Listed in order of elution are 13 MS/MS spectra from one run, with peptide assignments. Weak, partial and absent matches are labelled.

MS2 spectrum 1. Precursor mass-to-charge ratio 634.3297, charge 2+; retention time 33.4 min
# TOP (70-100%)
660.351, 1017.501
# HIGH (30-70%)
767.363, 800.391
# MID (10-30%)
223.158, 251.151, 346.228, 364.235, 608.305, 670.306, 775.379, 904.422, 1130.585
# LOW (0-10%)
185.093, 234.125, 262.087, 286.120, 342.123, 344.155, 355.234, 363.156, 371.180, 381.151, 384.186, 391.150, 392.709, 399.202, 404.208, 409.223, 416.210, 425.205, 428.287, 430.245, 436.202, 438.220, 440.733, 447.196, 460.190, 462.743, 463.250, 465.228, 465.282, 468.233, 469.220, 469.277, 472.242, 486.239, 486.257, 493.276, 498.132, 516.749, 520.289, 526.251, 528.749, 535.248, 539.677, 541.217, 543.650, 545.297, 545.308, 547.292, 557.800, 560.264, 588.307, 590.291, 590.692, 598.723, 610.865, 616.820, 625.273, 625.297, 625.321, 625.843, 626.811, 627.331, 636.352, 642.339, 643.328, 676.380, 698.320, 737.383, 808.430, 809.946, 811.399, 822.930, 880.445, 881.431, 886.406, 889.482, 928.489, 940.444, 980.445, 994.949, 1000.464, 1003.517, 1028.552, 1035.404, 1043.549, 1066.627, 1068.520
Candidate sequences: {"HIIEDPC[+71.0371]TLR": "99%"}
PTMs: propionamide on C7; Monoisotopic mass: 1266.6391 Da; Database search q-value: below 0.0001; Protein: E3 ubiquitin-protein ligase HUWE1 (HUWE1, Q7Z6Z7)
Fragment ions: a2 at 223.158 | b2 at 251.151 | b3-H2O at 346.228 | b3 at 364.235 | a4 at 465.282 | internal PC[+71.0371]TL at 486.239 | b4 at 493.276 | b5-H2O at 590.291 | b5 at 608.305 | parent-H2O 2+ at 625.321 | y5-H2O at 642.339 | y5-NH3 at 643.328 | y5 at 660.351 | y6 at 775.379 | y7-H2O at 886.406 | y7 at 904.422 | b8 at 980.445 | y8 at 1017.501 | y9 at 1130.585

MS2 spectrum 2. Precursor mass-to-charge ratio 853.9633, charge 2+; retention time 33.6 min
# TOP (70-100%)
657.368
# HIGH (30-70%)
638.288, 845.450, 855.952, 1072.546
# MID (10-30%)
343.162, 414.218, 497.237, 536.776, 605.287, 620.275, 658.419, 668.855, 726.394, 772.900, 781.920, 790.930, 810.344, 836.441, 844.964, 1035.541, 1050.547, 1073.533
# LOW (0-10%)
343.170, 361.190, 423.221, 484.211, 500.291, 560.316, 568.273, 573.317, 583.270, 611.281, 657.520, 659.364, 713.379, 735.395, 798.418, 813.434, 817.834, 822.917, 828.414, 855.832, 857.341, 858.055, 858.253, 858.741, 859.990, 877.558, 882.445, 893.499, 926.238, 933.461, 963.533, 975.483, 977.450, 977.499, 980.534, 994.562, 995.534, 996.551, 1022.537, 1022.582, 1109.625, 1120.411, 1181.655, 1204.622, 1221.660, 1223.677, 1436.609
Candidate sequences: {"IGSLDNITHVPGGGNKK": "90%"}
PTMs: none; Monoisotopic mass: 1705.9111 Da; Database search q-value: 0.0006; Protein: Microtubule-associated protein tau (MAPT, P10636)
Fragment ions: internal LDN at 343.162 | y6 at 560.316 | b6-NH3 at 583.270 | y7 at 657.368 | y13 2+ at 668.855 | b7 at 713.379 | parent-H2O 2+ at 844.964 | parent-NH3 2+ at 845.450 | y9 at 893.499 | b9-H2O at 933.461 | y10-NH3 at 977.499 | y10 at 994.562 | b10 at 1050.547 | b12 at 1204.622 | y12 at 1221.660

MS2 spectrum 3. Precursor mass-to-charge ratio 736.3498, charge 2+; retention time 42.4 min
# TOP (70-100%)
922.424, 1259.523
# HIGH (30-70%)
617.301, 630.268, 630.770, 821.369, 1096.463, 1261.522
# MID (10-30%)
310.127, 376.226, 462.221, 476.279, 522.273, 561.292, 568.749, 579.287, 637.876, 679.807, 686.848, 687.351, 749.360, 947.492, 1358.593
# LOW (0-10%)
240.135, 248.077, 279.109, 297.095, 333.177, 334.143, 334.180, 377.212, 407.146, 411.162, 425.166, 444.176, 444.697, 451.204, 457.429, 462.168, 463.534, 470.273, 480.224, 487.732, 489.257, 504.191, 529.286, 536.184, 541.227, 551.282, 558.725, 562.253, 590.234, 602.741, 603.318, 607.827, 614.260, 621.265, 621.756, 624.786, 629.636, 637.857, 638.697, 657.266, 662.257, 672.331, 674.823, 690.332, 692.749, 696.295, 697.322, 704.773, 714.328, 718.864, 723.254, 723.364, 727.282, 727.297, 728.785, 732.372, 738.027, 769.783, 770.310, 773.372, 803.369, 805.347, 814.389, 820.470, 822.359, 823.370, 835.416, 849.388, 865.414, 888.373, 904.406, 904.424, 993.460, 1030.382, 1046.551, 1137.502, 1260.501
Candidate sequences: {"IVYC[+71.0371]TMEVEGEK": "99%"}
PTMs: propionamide on C4; Monoisotopic mass: 1470.6735 Da; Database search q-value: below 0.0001; Protein: Calcium-dependent secretion activator 2 (CADPS2, Q86UW7)
Fragment ions: y3 at 333.177 | b3 at 376.226 | y4 at 462.221 | internal C[+71.0371]TME at 536.184 | y5 at 561.292 | y10-H2O 2+ at 621.265 | y10-NH3 2+ at 621.756 | y10 2+ at 630.268 | y10 2+ isotope at 630.770 | y6-H2O at 672.331 | y11 2+ at 679.807 | y6 at 690.332 | y7-H2O at 803.369 | y7 at 821.369 | y8-H2O at 904.406 | y8 at 922.424 | y9 at 1096.463 | y10 at 1259.523 | y11 at 1358.593

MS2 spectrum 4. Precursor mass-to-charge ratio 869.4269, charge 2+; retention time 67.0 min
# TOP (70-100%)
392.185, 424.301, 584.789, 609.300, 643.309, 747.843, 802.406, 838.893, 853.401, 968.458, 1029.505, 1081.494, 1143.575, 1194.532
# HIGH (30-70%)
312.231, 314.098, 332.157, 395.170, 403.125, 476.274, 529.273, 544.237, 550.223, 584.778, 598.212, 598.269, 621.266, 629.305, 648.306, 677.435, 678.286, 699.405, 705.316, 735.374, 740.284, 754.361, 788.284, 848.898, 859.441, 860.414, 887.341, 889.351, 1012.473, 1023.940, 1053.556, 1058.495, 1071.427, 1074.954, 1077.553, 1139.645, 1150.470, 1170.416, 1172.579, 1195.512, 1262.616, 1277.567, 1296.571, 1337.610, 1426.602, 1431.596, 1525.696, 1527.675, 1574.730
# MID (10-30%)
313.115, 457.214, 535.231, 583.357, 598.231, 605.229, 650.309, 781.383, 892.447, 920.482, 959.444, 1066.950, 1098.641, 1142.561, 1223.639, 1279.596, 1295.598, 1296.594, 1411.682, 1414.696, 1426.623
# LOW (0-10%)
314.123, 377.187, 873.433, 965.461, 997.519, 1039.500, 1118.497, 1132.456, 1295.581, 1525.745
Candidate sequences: {"VLVMTNDYYYTDIK": "99%"}
PTMs: none; Monoisotopic mass: 1736.8331 Da; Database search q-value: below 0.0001; Protein: Voltage-dependent calcium channel subunit alpha-2/delta-3 (CACNA2D3, Q8IZS8)
Fragment ions: b3 at 312.231 | y4 at 476.274 | y6 at 802.406 | parent-H2O 2+ at 860.414 | y7 at 965.461 | b9-H2O at 1081.494 | y9 at 1194.532 | y10-H2O at 1277.567 | y10 at 1295.581 | y11 at 1426.623 | y12 at 1525.696 | b13-NH3 at 1574.730

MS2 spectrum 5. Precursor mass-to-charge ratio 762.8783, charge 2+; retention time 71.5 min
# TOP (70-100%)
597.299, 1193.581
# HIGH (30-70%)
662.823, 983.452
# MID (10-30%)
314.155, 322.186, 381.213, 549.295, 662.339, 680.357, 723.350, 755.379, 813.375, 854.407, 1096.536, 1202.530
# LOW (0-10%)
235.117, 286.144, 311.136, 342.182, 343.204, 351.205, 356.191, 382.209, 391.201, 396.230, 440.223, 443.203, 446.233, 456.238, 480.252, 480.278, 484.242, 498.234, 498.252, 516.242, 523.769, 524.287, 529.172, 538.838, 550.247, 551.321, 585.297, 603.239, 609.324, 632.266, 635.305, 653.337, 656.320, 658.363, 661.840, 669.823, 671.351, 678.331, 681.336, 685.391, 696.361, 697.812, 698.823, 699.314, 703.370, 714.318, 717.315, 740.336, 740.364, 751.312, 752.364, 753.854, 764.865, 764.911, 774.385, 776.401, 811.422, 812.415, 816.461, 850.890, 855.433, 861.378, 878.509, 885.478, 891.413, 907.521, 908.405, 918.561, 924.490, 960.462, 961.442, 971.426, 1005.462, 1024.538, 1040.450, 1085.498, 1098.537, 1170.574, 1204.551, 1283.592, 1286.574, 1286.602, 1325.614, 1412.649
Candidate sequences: {"LSMPIEC[+71.0371]AEVFSK": "99%"}
PTMs: propionamide on C7; Monoisotopic mass: 1523.7364 Da; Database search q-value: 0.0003; Protein: Ryanodine receptor 2 (RYR2, Q92736)
Fragment ions: b3-H2O at 314.155 | internal MPI at 342.182 | y3 at 381.213 | y4 at 480.278 | b5-H2O at 524.287 | y10 2+ at 597.299 | y5 at 609.324 | b6-H2O at 653.337 | y6-H2O at 662.339 | y11 2+ at 662.823 | b6 at 671.351 | y6 at 680.357 | y12-NH3 2+ at 697.812 | internal PIEC[+71.0371]AE at 714.318 | y7 at 854.407 | y8 at 983.452 | y9 at 1096.536 | y10 at 1193.581

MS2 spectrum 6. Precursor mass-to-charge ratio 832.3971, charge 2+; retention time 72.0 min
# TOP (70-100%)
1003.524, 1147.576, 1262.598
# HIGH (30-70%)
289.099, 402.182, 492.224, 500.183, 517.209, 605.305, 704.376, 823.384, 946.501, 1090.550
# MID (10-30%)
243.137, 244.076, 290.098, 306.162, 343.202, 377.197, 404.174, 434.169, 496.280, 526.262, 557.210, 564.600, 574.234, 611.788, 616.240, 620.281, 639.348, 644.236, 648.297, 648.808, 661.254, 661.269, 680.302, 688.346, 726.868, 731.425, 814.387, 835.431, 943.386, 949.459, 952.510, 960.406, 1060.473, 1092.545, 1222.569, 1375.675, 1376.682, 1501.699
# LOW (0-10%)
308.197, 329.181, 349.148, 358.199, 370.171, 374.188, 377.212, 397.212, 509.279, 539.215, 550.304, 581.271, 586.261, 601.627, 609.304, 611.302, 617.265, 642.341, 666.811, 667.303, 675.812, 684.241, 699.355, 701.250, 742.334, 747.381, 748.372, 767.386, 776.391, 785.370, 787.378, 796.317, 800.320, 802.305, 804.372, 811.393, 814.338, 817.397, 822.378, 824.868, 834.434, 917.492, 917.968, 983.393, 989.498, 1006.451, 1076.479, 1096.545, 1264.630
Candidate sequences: {"C[+71.0371]NLDGSGLEVIDAMR": "99%"}
PTMs: propionamide on C1; Monoisotopic mass: 1662.7705 Da; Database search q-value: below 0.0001; Protein: Prolow-density lipoprotein receptor-related protein 1 (LRP1, Q07954)
Fragment ions: b2 at 289.099 | y2 at 306.162 | a3 at 374.188 | y3 at 377.197 | b3 at 402.182 | y4 at 492.224 | b4-NH3 at 500.183 | b4 at 517.209 | b5-NH3 at 557.210 | b5 at 574.234 | y5 at 605.305 | b6-NH3 at 644.236 | b6 at 661.254 | y13 2+ at 688.346 | b7-NH3 at 701.250 | y6 at 704.376 | b8-NH3 at 814.338 | parent-H2O 2+ at 823.384 | b9-NH3 at 943.386 | y8 at 946.501 | b9 at 960.406 | y9 at 1003.524 | y10 at 1090.550 | y11 at 1147.576 | y12 at 1262.598 | y13 at 1375.675 | y13 isotope at 1376.682

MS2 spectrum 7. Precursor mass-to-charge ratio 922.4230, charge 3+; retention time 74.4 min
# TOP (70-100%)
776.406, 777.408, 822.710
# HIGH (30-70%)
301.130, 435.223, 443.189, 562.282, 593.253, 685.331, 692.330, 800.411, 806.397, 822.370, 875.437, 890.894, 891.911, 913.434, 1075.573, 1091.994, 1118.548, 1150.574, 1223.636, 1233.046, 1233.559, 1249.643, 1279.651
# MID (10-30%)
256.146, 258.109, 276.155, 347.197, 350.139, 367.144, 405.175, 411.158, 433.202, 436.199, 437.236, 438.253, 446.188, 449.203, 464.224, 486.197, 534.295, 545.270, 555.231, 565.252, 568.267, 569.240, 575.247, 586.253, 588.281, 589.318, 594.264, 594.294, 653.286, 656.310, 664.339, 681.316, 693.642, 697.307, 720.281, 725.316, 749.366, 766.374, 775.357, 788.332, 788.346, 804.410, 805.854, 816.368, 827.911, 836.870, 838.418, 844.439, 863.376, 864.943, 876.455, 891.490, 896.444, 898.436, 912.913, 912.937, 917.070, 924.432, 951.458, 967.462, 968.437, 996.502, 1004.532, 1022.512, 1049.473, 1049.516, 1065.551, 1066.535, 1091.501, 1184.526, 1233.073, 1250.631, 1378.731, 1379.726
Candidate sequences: {"WNPWSTNVPYATFTEHPM[+15.9949]AGADEK": "90%"}
PTMs: oxidation on M18; Monoisotopic mass: 2764.2228 Da; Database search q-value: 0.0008; Protein: Tumor protein p63-regulated gene 1-like protein (TPRG1L, Q5T0D9)
Fragment ions: y2 at 276.155 | b2 at 301.130 | b5-H2O at 653.286 | y7-NH3 at 720.281 | y13 2+ at 725.316 | y22 3+ at 822.370 | y22 3+ isotope at 822.710 | y16 2+ at 890.894 | y21 2+ at 1184.526 | y22 2+ at 1233.046
Probable co-eluting peptide: STGEAFVQFASQEIAEK, 2+, precursor 921.45. Ions: b5 at 446.188 | y5 at 589.318 | b6 at 593.253 | y7 at 804.410 | y9 at 1022.512 | y10 at 1150.574 | y11 at 1249.643

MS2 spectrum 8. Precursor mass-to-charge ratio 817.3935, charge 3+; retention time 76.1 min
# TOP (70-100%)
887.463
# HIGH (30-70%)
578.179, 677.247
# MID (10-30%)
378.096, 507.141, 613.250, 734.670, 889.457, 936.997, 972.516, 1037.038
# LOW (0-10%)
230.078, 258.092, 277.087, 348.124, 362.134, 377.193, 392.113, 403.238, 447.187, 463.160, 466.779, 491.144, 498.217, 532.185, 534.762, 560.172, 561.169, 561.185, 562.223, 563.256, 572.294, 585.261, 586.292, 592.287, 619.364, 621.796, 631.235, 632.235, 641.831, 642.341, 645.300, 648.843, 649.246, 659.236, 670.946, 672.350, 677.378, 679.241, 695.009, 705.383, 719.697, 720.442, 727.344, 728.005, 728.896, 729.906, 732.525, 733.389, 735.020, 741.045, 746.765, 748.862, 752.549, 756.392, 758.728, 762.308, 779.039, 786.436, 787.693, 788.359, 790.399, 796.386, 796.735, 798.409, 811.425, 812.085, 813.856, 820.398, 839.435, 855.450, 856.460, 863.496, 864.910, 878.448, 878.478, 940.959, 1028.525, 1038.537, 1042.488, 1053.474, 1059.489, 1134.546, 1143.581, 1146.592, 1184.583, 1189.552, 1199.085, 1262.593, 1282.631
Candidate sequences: {"DDM[+15.9949]EAVPGYLSLHQTADVMTLK": "90%"}
PTMs: oxidation on M3; Monoisotopic mass: 2449.1505 Da; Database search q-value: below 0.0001; Protein: Small G protein signaling modulator 1 (SGSM1, Q2NKQ1)
Fragment ions: internal M[+15.9949]E at 277.087 | internal M[+15.9949]EA at 348.124 | b3 at 378.096 | internal DM[+15.9949]E at 392.113 | internal M[+15.9949]EAV at 447.187 | b4 at 507.141 | y10 2+ at 572.294 | b5 at 578.179 | b6-CH4SO at 613.250 | a6 at 649.246 | b6-H2O at 659.236 | y12 2+ at 672.350 | b6 at 677.247 | y13 2+ at 728.896 | y16 2+ at 887.463 | y17 2+ at 936.997 | y18 2+ at 972.516 | y19-NH3 2+ at 1028.525 | y19 2+ at 1037.038 | y10 at 1143.581

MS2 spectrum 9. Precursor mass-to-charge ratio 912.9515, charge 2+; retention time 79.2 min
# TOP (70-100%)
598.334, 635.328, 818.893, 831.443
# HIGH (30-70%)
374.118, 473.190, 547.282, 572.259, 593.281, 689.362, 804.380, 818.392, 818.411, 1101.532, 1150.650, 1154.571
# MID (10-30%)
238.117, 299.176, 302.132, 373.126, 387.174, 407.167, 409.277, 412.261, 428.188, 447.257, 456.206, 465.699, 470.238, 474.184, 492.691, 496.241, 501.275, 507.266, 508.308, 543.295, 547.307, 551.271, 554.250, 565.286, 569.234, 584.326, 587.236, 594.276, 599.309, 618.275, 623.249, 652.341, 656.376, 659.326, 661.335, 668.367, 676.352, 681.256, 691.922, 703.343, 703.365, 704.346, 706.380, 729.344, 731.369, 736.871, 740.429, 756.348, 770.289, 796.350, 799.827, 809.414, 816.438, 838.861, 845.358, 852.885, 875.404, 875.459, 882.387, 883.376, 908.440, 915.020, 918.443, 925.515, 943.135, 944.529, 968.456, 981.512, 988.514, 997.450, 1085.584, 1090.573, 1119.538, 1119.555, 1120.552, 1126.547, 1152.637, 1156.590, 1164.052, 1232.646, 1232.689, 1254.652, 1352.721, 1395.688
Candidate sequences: {"EDEVVVNDVDLPPWAK": "90%"}
PTMs: none; Monoisotopic mass: 1823.8941 Da; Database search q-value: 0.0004; Protein: Neurobeachin (NBEA, Q8NFP9)
Fragment ions: b3 at 374.118 | b4 at 473.190 | y4 at 501.275 | b5-H2O at 554.250 | b5 at 572.259 | y5 at 598.334 | y7-NH3 at 809.414 | b8-H2O at 882.387 | b8-NH3 at 883.376 | y8 at 925.515 | y10 at 1154.571 | y12 at 1352.721

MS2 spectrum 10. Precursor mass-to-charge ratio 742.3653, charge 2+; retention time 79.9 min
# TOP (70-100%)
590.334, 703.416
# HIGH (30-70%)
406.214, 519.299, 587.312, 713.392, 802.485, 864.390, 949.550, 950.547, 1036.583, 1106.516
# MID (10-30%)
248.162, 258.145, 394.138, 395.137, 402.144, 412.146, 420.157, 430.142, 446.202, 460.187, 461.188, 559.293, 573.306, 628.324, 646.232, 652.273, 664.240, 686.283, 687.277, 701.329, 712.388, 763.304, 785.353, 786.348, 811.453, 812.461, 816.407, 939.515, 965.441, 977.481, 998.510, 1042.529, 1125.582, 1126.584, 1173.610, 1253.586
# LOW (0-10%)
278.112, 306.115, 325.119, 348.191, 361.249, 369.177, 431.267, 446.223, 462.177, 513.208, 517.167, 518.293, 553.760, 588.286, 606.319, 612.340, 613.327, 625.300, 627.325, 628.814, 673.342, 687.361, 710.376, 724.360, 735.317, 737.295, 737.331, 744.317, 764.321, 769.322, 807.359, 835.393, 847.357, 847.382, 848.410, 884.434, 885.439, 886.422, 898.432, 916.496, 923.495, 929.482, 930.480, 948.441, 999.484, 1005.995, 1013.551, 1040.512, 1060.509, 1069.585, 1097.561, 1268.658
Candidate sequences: {"ESGC[+71.0371]SFVLALMQK": "99%"}
PTMs: propionamide on C4; Monoisotopic mass: 1482.7211 Da; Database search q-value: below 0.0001; Protein: Calpain-1 catalytic subunit (CAPN1, P07384)
Fragment ions: y2-NH3 at 258.145 | y3 at 406.214 | b4-H2O at 430.142 | internal FVLA at 431.267 | b5-H2O at 517.167 | y4 at 519.299 | y5-NH3 at 573.306 | y5 at 590.334 | b6-H2O at 664.240 | y6 at 703.416 | b7-H2O at 763.304 | y7 at 802.485 | y8 at 949.550 | b9 at 965.441 | y9 at 1036.583 | b10-H2O at 1060.509
Probable co-eluting peptide: TGM[+15.9949]LPANYIEFVN, 2+, precursor 742.86. Ions: b3 at 306.115 | b7 at 701.329 | b8 at 864.390 | y7 at 898.432 | b9 at 977.481 | b10 at 1106.516 | b11 at 1253.586

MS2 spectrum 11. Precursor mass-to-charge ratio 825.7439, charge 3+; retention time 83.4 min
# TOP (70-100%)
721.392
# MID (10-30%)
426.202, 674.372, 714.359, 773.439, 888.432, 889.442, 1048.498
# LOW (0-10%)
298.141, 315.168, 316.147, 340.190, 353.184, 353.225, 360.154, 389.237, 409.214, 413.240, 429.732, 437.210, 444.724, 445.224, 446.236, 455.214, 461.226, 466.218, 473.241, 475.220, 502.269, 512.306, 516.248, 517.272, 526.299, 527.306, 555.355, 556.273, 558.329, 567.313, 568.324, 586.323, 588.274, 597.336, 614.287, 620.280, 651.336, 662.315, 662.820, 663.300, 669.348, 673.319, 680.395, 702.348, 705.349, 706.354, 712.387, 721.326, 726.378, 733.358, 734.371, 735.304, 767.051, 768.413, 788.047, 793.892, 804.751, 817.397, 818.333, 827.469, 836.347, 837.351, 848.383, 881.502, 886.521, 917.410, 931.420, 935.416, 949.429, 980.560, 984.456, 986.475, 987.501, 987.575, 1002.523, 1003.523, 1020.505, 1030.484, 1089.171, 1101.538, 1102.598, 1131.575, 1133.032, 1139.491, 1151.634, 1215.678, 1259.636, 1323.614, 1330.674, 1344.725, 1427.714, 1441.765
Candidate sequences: {"IPFDLM[+15.9949]DTVPAEQLYEAHLEK": "98%"}
PTMs: oxidation on M6; Monoisotopic mass: 2474.2039 Da; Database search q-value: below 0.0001; Protein: Rho GTPase-activating protein 35 (ARHGAP35, Q9NRY4)
Fragment ions: internal PAE at 298.141 | internal DTV at 316.147 | internal PFD at 360.154 | y3 at 389.237 | y7 2+ at 445.224 | b4 at 473.241 | y4 at 526.299 | a5 at 558.329 | b5 at 586.323 | y5 at 597.336 | internal PAEQLY at 702.348 | y12-H2O 2+ at 705.349 | y12 2+ at 714.359 | y6 at 726.378 | b6 at 733.358 | internal PFDLM[+15.9949]D at 735.304 | y20 3+ at 788.047 | b7 at 848.383 | y7 at 889.442 | b8-H2O at 931.420 | b8 at 949.429 | y8 at 1002.523 | y8 isotope at 1003.523 | a9 at 1020.505 | b9-H2O at 1030.484 | b9 at 1048.498 | y19 2+ at 1133.032 | y10 at 1259.636 | y11 at 1330.674 | y12 at 1427.714

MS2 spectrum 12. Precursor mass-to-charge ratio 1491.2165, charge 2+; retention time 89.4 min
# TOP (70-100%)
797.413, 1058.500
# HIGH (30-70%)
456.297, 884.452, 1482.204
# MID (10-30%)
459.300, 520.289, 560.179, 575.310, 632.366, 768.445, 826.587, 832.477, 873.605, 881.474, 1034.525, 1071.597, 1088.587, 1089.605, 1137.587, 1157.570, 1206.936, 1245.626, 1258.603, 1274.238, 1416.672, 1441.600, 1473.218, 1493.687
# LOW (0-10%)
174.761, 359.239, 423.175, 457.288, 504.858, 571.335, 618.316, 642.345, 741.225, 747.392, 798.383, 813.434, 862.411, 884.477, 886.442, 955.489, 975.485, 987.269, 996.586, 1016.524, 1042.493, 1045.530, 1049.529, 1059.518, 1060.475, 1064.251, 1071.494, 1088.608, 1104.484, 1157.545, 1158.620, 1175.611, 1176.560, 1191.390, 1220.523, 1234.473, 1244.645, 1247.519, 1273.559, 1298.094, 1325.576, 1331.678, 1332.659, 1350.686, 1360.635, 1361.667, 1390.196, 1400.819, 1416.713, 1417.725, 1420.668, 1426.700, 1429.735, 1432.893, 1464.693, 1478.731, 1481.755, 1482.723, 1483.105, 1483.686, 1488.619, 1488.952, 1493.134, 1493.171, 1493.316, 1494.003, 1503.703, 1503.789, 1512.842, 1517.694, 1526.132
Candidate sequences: {"ILYLEDLDLSSSESGTTVC[+71.0371]SPEDPALR": "99%"}
PTMs: propionamide on C19; Monoisotopic mass: 2980.4223 Da; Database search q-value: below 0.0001; Protein: Protein FAM171B (FAM171B, Q6P995)
Fragment ions: y3 at 359.239 | y4 at 456.297 | b5 at 632.366 | b6 at 747.392 | y7 at 797.413 | y8 at 884.452 | b8 at 975.485 | y9 at 1058.500 | b9 at 1088.587 | y10 at 1157.570 | b10 at 1175.611 | b11-H2O at 1244.645 | y11 at 1258.603 | b12-H2O at 1331.678 | y13 at 1416.672 | b13 at 1478.731 | parent-H2O 2+ at 1482.204 | parent-NH3 2+ at 1482.723 | y14 at 1503.703

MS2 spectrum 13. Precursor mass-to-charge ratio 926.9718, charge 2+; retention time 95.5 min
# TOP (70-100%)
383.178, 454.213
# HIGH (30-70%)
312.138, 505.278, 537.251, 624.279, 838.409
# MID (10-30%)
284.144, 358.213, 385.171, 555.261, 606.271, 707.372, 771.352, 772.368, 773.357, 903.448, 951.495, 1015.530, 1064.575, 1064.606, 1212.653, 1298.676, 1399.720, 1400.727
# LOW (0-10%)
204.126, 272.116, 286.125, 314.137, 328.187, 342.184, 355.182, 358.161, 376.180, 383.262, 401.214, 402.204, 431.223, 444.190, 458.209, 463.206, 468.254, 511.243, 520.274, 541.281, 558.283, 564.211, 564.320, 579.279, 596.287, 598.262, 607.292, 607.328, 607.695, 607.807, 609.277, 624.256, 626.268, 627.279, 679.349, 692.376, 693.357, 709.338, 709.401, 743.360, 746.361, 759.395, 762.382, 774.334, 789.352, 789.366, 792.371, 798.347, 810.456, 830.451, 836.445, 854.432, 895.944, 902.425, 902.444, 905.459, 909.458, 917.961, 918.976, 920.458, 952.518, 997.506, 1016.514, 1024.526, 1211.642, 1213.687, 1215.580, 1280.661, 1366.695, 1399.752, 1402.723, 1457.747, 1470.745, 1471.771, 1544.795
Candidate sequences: {"WILHNC[+71.0371]IIYNGGNHK": "60%"}
Fragment ions: y6-NH3 at 609.277 | y7 at 789.366 | b6 at 838.409 | y8 at 902.444 | parent-H2O 2+ at 917.961 | b7 at 951.495 | y9 at 1015.530 | b8 at 1064.575

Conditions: Biological source: Homo sapiens. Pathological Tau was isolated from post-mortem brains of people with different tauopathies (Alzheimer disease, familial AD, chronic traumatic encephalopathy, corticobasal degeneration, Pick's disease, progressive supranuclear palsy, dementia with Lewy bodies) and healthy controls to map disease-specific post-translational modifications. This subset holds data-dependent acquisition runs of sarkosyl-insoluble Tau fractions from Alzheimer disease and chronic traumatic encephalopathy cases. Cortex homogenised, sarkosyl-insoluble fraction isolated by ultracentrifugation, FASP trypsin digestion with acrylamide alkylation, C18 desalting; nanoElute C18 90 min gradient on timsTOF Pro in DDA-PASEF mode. The digestion used trypsin. Recorded on timsTOF Pro.